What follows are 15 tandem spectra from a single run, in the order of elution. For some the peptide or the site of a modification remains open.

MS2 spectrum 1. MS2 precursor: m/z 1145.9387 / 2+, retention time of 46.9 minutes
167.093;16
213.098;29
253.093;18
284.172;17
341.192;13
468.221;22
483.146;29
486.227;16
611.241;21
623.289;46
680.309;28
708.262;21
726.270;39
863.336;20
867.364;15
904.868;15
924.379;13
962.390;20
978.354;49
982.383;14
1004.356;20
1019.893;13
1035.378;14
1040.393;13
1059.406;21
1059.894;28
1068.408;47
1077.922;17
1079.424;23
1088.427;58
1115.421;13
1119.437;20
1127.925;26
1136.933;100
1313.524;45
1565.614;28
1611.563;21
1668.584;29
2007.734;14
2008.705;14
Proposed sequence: DHDDKDHDH[Carbamidomethyl]HDEDHSDKH (45%); else DHDDKDHDHH[Carbamidomethyl]DEDHSDKH (25%)
Too few site-determining ions to place the modification firmly.
Measured neutral mass: 2289.863 Da
Ion assignments for the leading candidate:
167.093;16 "n/a"
213.098;29 "n/a"
253.093;18 "b2"
284.172;17 "y2"
341.192;13 "n/a"
468.221;22 "y4-H2O"
483.146;29 "b4"
486.227;16 "y4"
611.241;21 "b5"
623.289;46 "y5"
680.309;28 "n/a"
708.262;21 "b6-H2O"
726.270;39 "b6"
863.336;20 "b7"
867.364;15 "y7"
904.868;15 "y14²⁺"
924.379;13 "n/a"
962.390;20 "y15²⁺"
978.354;49 "b8"
982.383;14 "y8"
1004.356;20 "b16²⁺"
1019.893;13 "y16²⁺"
1035.378;14 "n/a"
1040.393;13 "n/a"
1059.406;21 "b17-H2O²⁺"
1059.894;28 "b17-NH3²⁺"
1068.408;47 "b17²⁺"
1077.922;17 "n/a"
1079.424;23 "y17-H2O²⁺"
1088.427;58 "y17²⁺"
1115.421;13 "n/a"
1119.437;20 "y9"
1127.925;26 "n/a"
1136.933;100 "precursor-H2O²⁺"
1313.524;45 "y10"
1565.614;28 "y12"
1611.563;21 "n/a"
1668.584;29 "b13"
2007.734;14 "b16"
2008.705;14 "n/a"

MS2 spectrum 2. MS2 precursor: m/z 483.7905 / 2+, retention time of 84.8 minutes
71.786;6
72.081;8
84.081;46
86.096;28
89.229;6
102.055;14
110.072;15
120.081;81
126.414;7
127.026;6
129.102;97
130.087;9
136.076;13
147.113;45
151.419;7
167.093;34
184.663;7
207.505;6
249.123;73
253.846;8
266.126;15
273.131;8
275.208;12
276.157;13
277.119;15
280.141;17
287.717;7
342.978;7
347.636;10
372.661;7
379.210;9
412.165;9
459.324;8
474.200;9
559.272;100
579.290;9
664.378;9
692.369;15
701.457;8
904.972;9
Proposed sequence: H[Carbamidomethyl]ALEALKK (45%); else [Carbamidomethyl]-HALEALKK (30%)
Too few site-determining ions to place the modification firmly.
Measured neutral mass: 965.566 Da
Ion assignments for the leading candidate:
71.786;6 "n/a"
72.081;8 "n/a"
84.081;46 "imm(K-NH3)"
86.096;28 "imm(L/I)"
89.229;6 "n/a"
102.055;14 "imm(E)"
110.072;15 "imm(H)"
120.081;81 "n/a"
126.414;7 "n/a"
127.026;6 "n/a"
129.102;97 "y1-H2O"
130.087;9 "y1-NH3"
136.076;13 "n/a"
147.113;45 "y1"
151.419;7 "n/a"
167.093;34 "a1"
184.663;7 "n/a"
207.505;6 "n/a"
249.123;73 "n/a"
253.846;8 "n/a"
266.126;15 "b2"
273.131;8 "n/a"
275.208;12 "y2"
276.157;13 "n/a"
277.119;15 "n/a"
280.141;17 "n/a"
287.717;7 "n/a"
342.978;7 "n/a"
347.636;10 "n/a"
372.661;7 "n/a"
379.210;9 "b3"
412.165;9 "n/a"
459.324;8 "n/a"
474.200;9 "n/a"
559.272;100 "n/a"
579.290;9 "b5"
664.378;9 "a6"
692.369;15 "b6"
701.457;8 "y6"
904.972;9 "n/a"

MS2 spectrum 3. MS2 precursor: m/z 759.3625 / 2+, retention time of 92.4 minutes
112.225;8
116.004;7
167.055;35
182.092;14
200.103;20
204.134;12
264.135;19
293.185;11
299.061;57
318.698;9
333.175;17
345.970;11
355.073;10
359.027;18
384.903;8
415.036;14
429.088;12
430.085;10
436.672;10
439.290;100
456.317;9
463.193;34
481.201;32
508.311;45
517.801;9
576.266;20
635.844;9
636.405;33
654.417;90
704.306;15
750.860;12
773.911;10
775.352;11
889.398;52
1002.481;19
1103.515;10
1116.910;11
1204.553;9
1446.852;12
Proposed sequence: QANTTLNAQNEEK[Carbamidomethyl] (55%); else QANTTLNAQNEE[Carbamidomethyl]K (15%)
Too few site-determining ions to place the modification firmly.
Measured neutral mass: 1516.710 Da
Ion assignments for the leading candidate:
112.225;8 "n/a"
116.004;7 "n/a"
167.055;35 "n/a"
182.092;14 "b2-H2O"
200.103;20 "b2"
204.134;12 "y1"
264.135;19 "n/a"
293.185;11 "n/a"
299.061;57 "n/a"
318.698;9 "n/a"
333.175;17 "y2"
345.970;11 "n/a"
355.073;10 "n/a"
359.027;18 "n/a"
384.903;8 "n/a"
415.036;14 "n/a"
429.088;12 "n/a"
430.085;10 "n/a"
436.672;10 "n/a"
439.290;100 "n/a"
456.317;9 "n/a"
463.193;34 "n/a"
481.201;32 "n/a"
508.311;45 "n/a"
517.801;9 "n/a"
576.266;20 "y4"
635.844;9 "n/a"
636.405;33 "n/a"
654.417;90 "n/a"
704.306;15 "n/a"
750.860;12 "precursor-NH3²⁺"
773.911;10 "n/a"
775.352;11 "y6"
889.398;52 "y7"
1002.481;19 "y8"
1103.515;10 "y9"
1116.910;11 "n/a"
1204.553;9 "n/a"
1446.852;12 "n/a"

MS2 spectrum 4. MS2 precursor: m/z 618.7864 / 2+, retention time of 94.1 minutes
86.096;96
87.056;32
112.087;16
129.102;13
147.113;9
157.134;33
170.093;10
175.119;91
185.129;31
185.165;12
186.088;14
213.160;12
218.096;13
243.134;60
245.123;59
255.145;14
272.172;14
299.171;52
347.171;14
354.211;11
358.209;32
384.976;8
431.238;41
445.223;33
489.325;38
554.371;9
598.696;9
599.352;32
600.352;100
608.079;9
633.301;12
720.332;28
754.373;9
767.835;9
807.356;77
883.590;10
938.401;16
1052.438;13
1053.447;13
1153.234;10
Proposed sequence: LANMSSSN[Deamidated]NAAR (95%)
Calculated monoisotopic mass: 1235.5564 Da
Share of listed intensity explained: 51%
Measured neutral mass: 1235.558 Da
Ion assignments:
86.096;96 "imm(L/I)"
87.056;32 "imm(N)"
112.087;16 "imm(R-NH3)"
129.102;13 "n/a"
147.113;9 "n/a"
157.134;33 "a2"
170.093;10 "n/a"
175.119;91 "y1"
185.129;31 "b2"
185.165;12 "n/a"
186.088;14 "internal-AN"
213.160;12 "n/a"
218.096;13 "n/a"
243.134;60 "n/a"
245.123;59 "n/a"
255.145;14 "n/a"
272.172;14 "n/a"
299.171;52 "b3"
347.171;14 "n/a"
354.211;11 "n/a"
358.209;32 "n/a"
384.976;8 "n/a"
431.238;41 "y4"
445.223;33 "n/a"
489.325;38 "n/a"
554.371;9 "n/a"
598.696;9 "n/a"
599.352;32 "n/a"
600.352;100 "n/a"
608.079;9 "n/a"
633.301;12 "y6"
720.332;28 "y7"
754.373;9 "n/a"
767.835;9 "n/a"
807.356;77 "y8"
883.590;10 "n/a"
938.401;16 "y9"
1052.438;13 "y10"
1053.447;13 "y10 M+1"
1153.234;10 "n/a"

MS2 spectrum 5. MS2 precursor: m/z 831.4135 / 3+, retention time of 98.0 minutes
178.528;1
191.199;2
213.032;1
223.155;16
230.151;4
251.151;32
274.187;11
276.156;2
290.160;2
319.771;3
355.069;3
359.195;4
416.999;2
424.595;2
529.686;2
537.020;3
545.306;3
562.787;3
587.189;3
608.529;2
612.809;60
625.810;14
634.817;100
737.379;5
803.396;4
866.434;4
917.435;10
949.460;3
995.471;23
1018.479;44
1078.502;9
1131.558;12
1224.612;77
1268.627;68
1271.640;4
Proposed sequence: FHFETM[Oxidation]QGVKHLTNEEAAEVR isolated at M+3 (85%)
Calculated monoisotopic mass: 2488.1805 Da
Share of listed intensity explained: 59%
Measured neutral mass: 2491.219 Da (M+3 peak)
Ion assignments:
178.528;1 "n/a"
191.199;2 "n/a"
213.032;1 "n/a"
223.155;16 "internal-HL-CO"
230.151;4 "n/a"
251.151;32 "internal-HL"
274.187;11 "y2"
276.156;2 "n/a"
290.160;2 "n/a"
319.771;3 "n/a"
355.069;3 "n/a"
359.195;4 "n/a"
416.999;2 "n/a"
424.595;2 "n/a"
529.686;2 "n/a"
537.020;3 "n/a"
545.306;3 "y5"
562.787;3 "n/a"
587.189;3 "n/a"
608.529;2 "n/a"
612.809;60 "n/a"
625.810;14 "y11-H2O²⁺"
634.817;100 "y11²⁺"
737.379;5 "n/a"
803.396;4 "y7"
866.434;4 "n/a"
917.435;10 "y8"
949.460;3 "n/a"
995.471;23 "n/a"
1018.479;44 "y9"
1078.502;9 "n/a"
1131.558;12 "y10"
1224.612;77 "n/a"
1268.627;68 "y11"
1271.640;4 "n/a"

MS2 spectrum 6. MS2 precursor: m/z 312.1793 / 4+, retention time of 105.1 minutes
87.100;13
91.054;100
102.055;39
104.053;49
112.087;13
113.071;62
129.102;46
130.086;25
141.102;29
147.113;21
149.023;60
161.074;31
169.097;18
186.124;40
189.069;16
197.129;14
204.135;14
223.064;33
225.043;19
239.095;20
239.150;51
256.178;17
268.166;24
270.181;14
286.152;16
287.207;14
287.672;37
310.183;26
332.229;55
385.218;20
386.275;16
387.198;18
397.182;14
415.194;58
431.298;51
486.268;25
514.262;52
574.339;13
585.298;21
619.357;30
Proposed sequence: VREELGMVK[Carbamidomethyl]K (75%)
Measured neutral mass: 1244.688 Da
Ion assignments:
87.100;13 "n/a"
91.054;100 "n/a"
102.055;39 "imm(E)"
104.053;49 "imm(M)"
112.087;13 "imm(R-NH3)"
113.071;62 "n/a"
129.102;46 "y1-H2O"
130.086;25 "y1-NH3"
141.102;29 "n/a"
147.113;21 "y1"
149.023;60 "n/a"
161.074;31 "n/a"
169.097;18 "n/a"
186.124;40 "n/a"
189.069;16 "n/a"
197.129;14 "n/a"
204.135;14 "n/a"
223.064;33 "n/a"
225.043;19 "n/a"
239.095;20 "n/a"
239.150;51 "b2-NH3"
256.178;17 "b2"
268.166;24 "n/a"
270.181;14 "n/a"
286.152;16 "n/a"
287.207;14 "n/a"
287.672;37 "n/a"
310.183;26 "y5²⁺"
332.229;55 "y2"
385.218;20 "b3"
386.275;16 "n/a"
387.198;18 "n/a"
397.182;14 "internal-REE-H2O"
415.194;58 "internal-REE"
431.298;51 "y3"
486.268;25 "a4"
514.262;52 "b4"
574.339;13 "n/a"
585.298;21 "n/a"
619.357;30 "y5"

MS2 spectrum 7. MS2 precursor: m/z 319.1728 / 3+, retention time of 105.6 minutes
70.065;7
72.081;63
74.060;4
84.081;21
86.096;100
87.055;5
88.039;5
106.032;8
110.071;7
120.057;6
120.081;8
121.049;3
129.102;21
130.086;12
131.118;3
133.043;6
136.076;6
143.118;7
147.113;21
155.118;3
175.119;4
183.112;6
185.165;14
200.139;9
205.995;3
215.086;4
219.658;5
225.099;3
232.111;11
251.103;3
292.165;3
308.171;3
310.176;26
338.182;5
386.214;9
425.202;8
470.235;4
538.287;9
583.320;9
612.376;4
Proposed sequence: unknown
Measured neutral mass: 954.497 Da

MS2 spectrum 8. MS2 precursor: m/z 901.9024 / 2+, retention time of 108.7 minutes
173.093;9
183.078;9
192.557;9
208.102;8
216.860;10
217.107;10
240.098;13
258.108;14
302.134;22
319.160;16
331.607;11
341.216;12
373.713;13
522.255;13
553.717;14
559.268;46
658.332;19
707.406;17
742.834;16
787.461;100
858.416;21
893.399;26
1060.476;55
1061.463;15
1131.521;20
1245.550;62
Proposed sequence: TAEQQNASDAEVSH[Carbamidomethyl]MK (65%); else TAEQQNASDAEVSHM[Carbamidomethyl]K (10%)
Too few site-determining ions to place the modification firmly.
Measured neutral mass: 1801.790 Da
Ion assignments for the leading candidate:
173.093;9 "b2"
183.078;9 "n/a"
192.557;9 "n/a"
208.102;8 "n/a"
216.860;10 "n/a"
217.107;10 "n/a"
240.098;13 "internal-EQ-H2O"
258.108;14 "internal-EQ"
302.134;22 "b3"
319.160;16 "n/a"
331.607;11 "n/a"
341.216;12 "n/a"
373.713;13 "n/a"
522.255;13 "n/a"
553.717;14 "n/a"
559.268;46 "y4"
658.332;19 "y5"
707.406;17 "n/a"
742.834;16 "y13-NH3²⁺"
787.461;100 "n/a"
858.416;21 "y7"
893.399;26 "precursor-NH3²⁺"
1060.476;55 "y9"
1061.463;15 "n/a"
1131.521;20 "y10"
1245.550;62 "y11"

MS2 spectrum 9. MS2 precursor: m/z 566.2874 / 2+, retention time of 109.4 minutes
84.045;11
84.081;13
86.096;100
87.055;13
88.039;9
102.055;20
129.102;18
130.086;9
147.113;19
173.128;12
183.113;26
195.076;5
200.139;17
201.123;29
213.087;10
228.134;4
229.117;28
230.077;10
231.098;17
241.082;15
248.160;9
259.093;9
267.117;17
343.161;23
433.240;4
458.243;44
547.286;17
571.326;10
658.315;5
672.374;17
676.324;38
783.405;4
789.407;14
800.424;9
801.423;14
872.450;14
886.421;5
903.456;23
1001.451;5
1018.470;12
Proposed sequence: LDNLENNATK (85%)
Calculated monoisotopic mass: 1130.5568 Da
Share of listed intensity explained: 67%
Measured neutral mass: 1130.560 Da
Ion assignments:
84.045;11 "imm(E-H2O)"
84.081;13 "imm(K-NH3)"
86.096;100 "imm(L/I)"
87.055;13 "imm(N)"
88.039;9 "imm(D)"
102.055;20 "imm(E)"
129.102;18 "y1-H2O"
130.086;9 "y1-NH3"
147.113;19 "y1"
173.128;12 "n/a"
183.113;26 "n/a"
195.076;5 "n/a"
200.139;17 "internal-NL-CO"
201.123;29 "a2"
213.087;10 "n/a"
228.134;4 "internal-NL"
229.117;28 "b2"
230.077;10 "internal-DN"
231.098;17 "n/a"
241.082;15 "n/a"
248.160;9 "y2"
259.093;9 "n/a"
267.117;17 "n/a"
343.161;23 "b3"
433.240;4 "y4"
458.243;44 "n/a"
547.286;17 "y5"
571.326;10 "n/a"
658.315;5 "y6-H2O"
672.374;17 "n/a"
676.324;38 "y6"
783.405;4 "n/a"
789.407;14 "y7"
800.424;9 "n/a"
801.423;14 "n/a"
872.450;14 "n/a"
886.421;5 "y8-NH3"
903.456;23 "y8"
1001.451;5 "y9-NH3"
1018.470;12 "y9"

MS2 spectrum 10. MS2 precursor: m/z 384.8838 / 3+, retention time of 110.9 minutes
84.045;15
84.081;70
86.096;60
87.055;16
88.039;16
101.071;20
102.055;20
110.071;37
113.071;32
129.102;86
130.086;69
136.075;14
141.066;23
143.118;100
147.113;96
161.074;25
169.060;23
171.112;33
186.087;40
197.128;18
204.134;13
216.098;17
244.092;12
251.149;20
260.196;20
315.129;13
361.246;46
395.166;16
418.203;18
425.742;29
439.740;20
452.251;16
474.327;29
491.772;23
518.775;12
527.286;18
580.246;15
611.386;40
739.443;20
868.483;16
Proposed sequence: VANEQHITLK (75%)
Measured neutral mass: 1151.630 Da
Ion assignments:
84.045;15 "imm(E-H2O)"
84.081;70 "imm(K-NH3)"
86.096;60 "imm(L/I)"
87.055;16 "imm(N)"
88.039;16 "n/a"
101.071;20 "imm(Q)"
102.055;20 "imm(E)"
110.071;37 "imm(H)"
113.071;32 "n/a"
129.102;86 "y1-H2O"
130.086;69 "y1-NH3"
136.075;14 "n/a"
141.066;23 "n/a"
143.118;100 "a2"
147.113;96 "y1"
161.074;25 "n/a"
169.060;23 "n/a"
171.112;33 "b2"
186.087;40 "internal-AN"
197.128;18 "n/a"
204.134;13 "n/a"
216.098;17 "internal-NE-CO"
244.092;12 "internal-NE"
251.149;20 "internal-HI"
260.196;20 "y2"
315.129;13 "internal-ANE"
361.246;46 "y3"
395.166;16 "internal-EQH"
418.203;18 "n/a"
425.742;29 "y7-H2O²⁺"
439.740;20 "n/a"
452.251;16 "n/a"
474.327;29 "y4"
491.772;23 "y8²⁺"
518.775;12 "y9-NH3²⁺"
527.286;18 "y9²⁺"
580.246;15 "n/a"
611.386;40 "y5"
739.443;20 "y6"
868.483;16 "y7"

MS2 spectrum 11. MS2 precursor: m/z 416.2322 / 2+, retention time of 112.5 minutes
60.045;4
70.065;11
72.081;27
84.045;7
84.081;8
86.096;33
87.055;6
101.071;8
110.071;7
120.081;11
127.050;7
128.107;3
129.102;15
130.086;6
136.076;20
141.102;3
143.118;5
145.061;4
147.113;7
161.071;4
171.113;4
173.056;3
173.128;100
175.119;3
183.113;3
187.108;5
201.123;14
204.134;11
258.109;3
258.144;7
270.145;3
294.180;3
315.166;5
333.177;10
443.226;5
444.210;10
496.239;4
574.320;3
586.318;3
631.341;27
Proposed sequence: SLGLQE[Carbamidomethyl]K (50%)
Measured neutral mass: 830.450 Da
Ion assignments:
60.045;4 "a1"
70.065;11 "n/a"
72.081;27 "n/a"
84.045;7 "imm(Q-NH3)"
84.081;8 "imm(K-NH3)"
86.096;33 "imm(L/I)"
87.055;6 "n/a"
101.071;8 "imm(Q)"
110.071;7 "n/a"
120.081;11 "n/a"
127.050;7 "n/a"
128.107;3 "n/a"
129.102;15 "y1-H2O"
130.086;6 "y1-NH3"
136.076;20 "n/a"
141.102;3 "n/a"
143.118;5 "internal-LG-CO"
145.061;4 "n/a"
147.113;7 "y1"
161.071;4 "n/a"
171.113;4 "internal-LG"
173.056;3 "n/a"
173.128;100 "a2"
175.119;3 "n/a"
183.113;3 "b2-H2O"
187.108;5 "n/a"
201.123;14 "b2"
204.134;11 "n/a"
258.109;3 "n/a"
258.144;7 "b3"
270.145;3 "n/a"
294.180;3 "n/a"
315.166;5 "y2-H2O"
333.177;10 "y2"
443.226;5 "y3-H2O"
444.210;10 "y3-NH3"
496.239;4 "n/a"
574.320;3 "y4"
586.318;3 "n/a"
631.341;27 "y5"

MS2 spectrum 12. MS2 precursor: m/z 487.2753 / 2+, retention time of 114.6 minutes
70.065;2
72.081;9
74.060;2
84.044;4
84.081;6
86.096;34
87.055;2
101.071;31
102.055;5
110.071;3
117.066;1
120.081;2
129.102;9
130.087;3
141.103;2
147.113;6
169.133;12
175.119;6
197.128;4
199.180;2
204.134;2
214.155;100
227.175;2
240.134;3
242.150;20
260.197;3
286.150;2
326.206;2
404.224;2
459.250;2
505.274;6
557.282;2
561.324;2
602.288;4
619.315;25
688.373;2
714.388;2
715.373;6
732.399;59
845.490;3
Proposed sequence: [Carbamidomethyl]-AILNTTQR (85%)
Calculated monoisotopic mass: 972.5352 Da
Share of listed intensity explained: 79%
Measured neutral mass: 972.536 Da
Ion assignments:
70.065;2 "n/a"
72.081;9 "n/a"
74.060;2 "imm(T)"
84.044;4 "imm(Q-NH3)"
84.081;6 "n/a"
86.096;34 "imm(L/I)"
87.055;2 "imm(N)"
101.071;31 "a1"
102.055;5 "n/a"
110.071;3 "n/a"
117.066;1 "n/a"
120.081;2 "n/a"
129.102;9 "n/a"
130.087;3 "n/a"
141.103;2 "n/a"
147.113;6 "n/a"
169.133;12 "n/a"
175.119;6 "y1"
197.128;4 "n/a"
199.180;2 "internal-IL-CO"
204.134;2 "n/a"
214.155;100 "a2"
227.175;2 "internal-IL"
240.134;3 "n/a"
242.150;20 "b2"
260.197;3 "n/a"
286.150;2 "y2-NH3"
326.206;2 "n/a"
404.224;2 "y3"
459.250;2 "n/a"
505.274;6 "y4"
557.282;2 "n/a"
561.324;2 "n/a"
602.288;4 "y5-NH3"
619.315;25 "y5"
688.373;2 "n/a"
714.388;2 "y6-H2O"
715.373;6 "y6-NH3"
732.399;59 "y6"
845.490;3 "y7"

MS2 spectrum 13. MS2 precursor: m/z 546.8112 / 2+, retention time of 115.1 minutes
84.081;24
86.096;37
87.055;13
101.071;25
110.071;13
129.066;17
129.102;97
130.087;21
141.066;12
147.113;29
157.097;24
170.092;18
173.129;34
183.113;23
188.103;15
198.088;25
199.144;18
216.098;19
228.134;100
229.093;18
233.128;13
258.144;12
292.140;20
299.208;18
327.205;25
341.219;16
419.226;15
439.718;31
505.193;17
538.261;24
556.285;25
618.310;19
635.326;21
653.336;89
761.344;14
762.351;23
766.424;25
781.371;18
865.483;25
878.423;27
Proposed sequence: GAVVLPH[Carbamidomethyl]GTGK (35%)
Measured neutral mass: 1091.608 Da
Ion assignments:
84.081;24 "imm(K-NH3)"
86.096;37 "imm(L/I)"
87.055;13 "n/a"
101.071;25 "a2"
110.071;13 "imm(H)"
129.066;17 "b2"
129.102;97 "y1-H2O"
130.087;21 "y1-NH3"
141.066;12 "n/a"
147.113;29 "y1"
157.097;24 "n/a"
170.092;18 "n/a"
173.129;34 "n/a"
183.113;23 "n/a"
188.103;15 "n/a"
198.088;25 "internal-GTG-H2O"
199.144;18 "internal-VV"
216.098;19 "internal-GTG"
228.134;100 "b3"
229.093;18 "n/a"
233.128;13 "n/a"
258.144;12 "n/a"
292.140;20 "internal-PH[Carbamidomethyl]"
299.208;18 "a4"
327.205;25 "b4"
341.219;16 "n/a"
419.226;15 "n/a"
439.718;31 "n/a"
505.193;17 "n/a"
538.261;24 "n/a"
556.285;25 "y5"
618.310;19 "n/a"
635.326;21 "y6-H2O"
653.336;89 "y6"
761.344;14 "n/a"
762.351;23 "n/a"
766.424;25 "y7"
781.371;18 "n/a"
865.483;25 "y8"
878.423;27 "n/a"

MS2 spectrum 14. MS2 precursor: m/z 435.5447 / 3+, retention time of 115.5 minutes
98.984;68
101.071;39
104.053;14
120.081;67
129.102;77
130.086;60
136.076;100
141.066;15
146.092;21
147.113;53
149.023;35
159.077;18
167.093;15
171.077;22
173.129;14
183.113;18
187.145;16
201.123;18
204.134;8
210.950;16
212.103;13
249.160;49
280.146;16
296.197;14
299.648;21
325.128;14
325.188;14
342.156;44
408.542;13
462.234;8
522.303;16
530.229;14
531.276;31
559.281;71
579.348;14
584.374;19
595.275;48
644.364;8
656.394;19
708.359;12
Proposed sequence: FH[Carbamidomethyl]FHTM[Oxidation]QGVK (30%); else [Carbamidomethyl]-FHFHTM[Oxidation]QGVK (5%)
Too few site-determining ions to place the modification firmly.
Measured neutral mass: 1303.612 Da
Ion assignments for the leading candidate:
98.984;68 "n/a"
101.071;39 "imm(Q)"
104.053;14 "imm(M)"
120.081;67 "imm(F)"
129.102;77 "y1-H2O"
130.086;60 "y1-NH3"
136.076;100 "n/a"
141.066;15 "n/a"
146.092;21 "n/a"
147.113;53 "y1"
149.023;35 "n/a"
159.077;18 "n/a"
167.093;15 "n/a"
171.077;22 "n/a"
173.129;14 "n/a"
183.113;18 "n/a"
187.145;16 "n/a"
201.123;18 "n/a"
204.134;8 "n/a"
210.950;16 "n/a"
212.103;13 "n/a"
249.160;49 "n/a"
280.146;16 "n/a"
296.197;14 "n/a"
299.648;21 "n/a"
325.128;14 "n/a"
325.188;14 "n/a"
342.156;44 "b2"
408.542;13 "n/a"
462.234;8 "n/a"
522.303;16 "n/a"
530.229;14 "b8²⁺"
531.276;31 "n/a"
559.281;71 "n/a"
579.348;14 "n/a"
584.374;19 "n/a"
595.275;48 "n/a"
644.364;8 "n/a"
656.394;19 "n/a"
708.359;12 "n/a"

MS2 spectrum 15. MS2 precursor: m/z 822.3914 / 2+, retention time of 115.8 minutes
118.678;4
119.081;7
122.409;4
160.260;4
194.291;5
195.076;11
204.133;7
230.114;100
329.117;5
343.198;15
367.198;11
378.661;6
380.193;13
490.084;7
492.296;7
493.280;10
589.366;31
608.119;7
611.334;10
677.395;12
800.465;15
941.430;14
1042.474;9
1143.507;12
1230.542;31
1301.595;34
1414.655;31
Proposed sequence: TQIASTTSDYDKEK[Carbamidomethyl] (10%); else TQIASTTSDYDK[Carbamidomethyl]EK (10%); else TQIASTTSDYDKE[Carbamidomethyl]K (5%); else TQIASTTSD[Carbamidomethyl]YDKEK (5%)
Too few site-determining ions to place the modification firmly.
Measured neutral mass: 1642.768 Da
Ion assignments for the leading candidate:
118.678;4 "n/a"
119.081;7 "n/a"
122.409;4 "n/a"
160.260;4 "n/a"
194.291;5 "n/a"
195.076;11 "n/a"
204.133;7 "y1"
230.114;100 "b2"
329.117;5 "n/a"
343.198;15 "b3"
367.198;11 "n/a"
378.661;6 "n/a"
380.193;13 "n/a"
490.084;7 "n/a"
492.296;7 "n/a"
493.280;10 "n/a"
589.366;31 "n/a"
608.119;7 "n/a"
611.334;10 "n/a"
677.395;12 "n/a"
800.465;15 "n/a"
941.430;14 "y7"
1042.474;9 "y8"
1143.507;12 "y9"
1230.542;31 "y10"
1301.595;34 "y11"
1414.655;31 "y12"

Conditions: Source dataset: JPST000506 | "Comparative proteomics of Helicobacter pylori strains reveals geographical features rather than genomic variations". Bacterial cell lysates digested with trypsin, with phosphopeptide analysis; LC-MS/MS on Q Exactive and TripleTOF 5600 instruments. Conditions of this sample: organism: Helicobacter pylori. Proteins were cut into peptides with trypsin.